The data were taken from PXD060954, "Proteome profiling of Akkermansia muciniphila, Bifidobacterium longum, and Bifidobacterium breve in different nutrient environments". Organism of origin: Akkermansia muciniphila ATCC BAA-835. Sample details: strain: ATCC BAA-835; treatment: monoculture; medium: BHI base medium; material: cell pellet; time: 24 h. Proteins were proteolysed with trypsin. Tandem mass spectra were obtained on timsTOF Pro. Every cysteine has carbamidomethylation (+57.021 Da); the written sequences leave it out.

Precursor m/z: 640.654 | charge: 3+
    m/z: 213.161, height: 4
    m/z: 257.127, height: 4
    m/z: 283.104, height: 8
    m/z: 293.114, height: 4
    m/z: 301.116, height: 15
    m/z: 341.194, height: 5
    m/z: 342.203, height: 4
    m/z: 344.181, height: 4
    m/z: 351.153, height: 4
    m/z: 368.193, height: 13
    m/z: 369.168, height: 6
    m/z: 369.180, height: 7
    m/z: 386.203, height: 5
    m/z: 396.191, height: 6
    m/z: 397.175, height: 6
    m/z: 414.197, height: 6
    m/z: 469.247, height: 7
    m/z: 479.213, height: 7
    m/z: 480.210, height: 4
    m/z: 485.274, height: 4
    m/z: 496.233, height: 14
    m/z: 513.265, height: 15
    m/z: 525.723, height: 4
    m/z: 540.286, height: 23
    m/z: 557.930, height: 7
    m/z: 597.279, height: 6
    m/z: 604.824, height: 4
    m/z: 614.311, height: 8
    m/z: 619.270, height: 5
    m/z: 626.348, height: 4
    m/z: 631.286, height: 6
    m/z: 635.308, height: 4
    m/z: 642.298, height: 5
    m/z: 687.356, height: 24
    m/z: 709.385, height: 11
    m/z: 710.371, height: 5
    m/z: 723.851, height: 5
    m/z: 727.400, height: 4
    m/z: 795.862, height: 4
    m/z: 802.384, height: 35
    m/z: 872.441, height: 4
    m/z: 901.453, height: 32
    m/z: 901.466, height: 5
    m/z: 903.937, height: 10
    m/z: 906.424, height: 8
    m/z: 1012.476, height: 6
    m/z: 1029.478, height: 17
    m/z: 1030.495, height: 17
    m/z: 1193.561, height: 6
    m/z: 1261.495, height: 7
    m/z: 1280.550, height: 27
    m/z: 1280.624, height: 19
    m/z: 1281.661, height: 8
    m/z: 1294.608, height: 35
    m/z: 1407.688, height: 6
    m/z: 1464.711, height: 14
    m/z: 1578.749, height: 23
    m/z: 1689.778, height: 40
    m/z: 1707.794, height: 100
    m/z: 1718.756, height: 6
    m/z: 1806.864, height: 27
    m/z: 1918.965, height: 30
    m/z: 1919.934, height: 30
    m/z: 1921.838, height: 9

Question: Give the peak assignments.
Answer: y3 341.194 | y4 469.247 | y5 540.286 | y6 687.356 | y6²⁺ 344.181 | y7 802.384 | y8 901.453 | y9 1030.495 | y10 1193.561 | y10²⁺ 597.279 | y11 1294.608 | y12 1407.688 | y13 1464.711 | y14 1578.749 | y15 1707.794 | y16 1806.864 | y16²⁺ 903.937 | b2 213.161 | b3 342.203 | b5 513.265 | b6 626.348 | b7 727.400 | y9-H2O 1012.476 | y13-H2O²⁺ 723.851 | y15-H2O 1689.778 | b5-NH3 496.233 | b7-H2O 709.385 | b7-NH3 710.371 | b8-H2O 872.441 | a5 485.274 | internal ENG-H2O 283.104 | internal YE 293.114 | internal ENG 301.116 | internal NGIT 386.203 | internal ENGI 414.197

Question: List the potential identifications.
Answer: {"IVENGITYEVDFAQGHK": 0.99}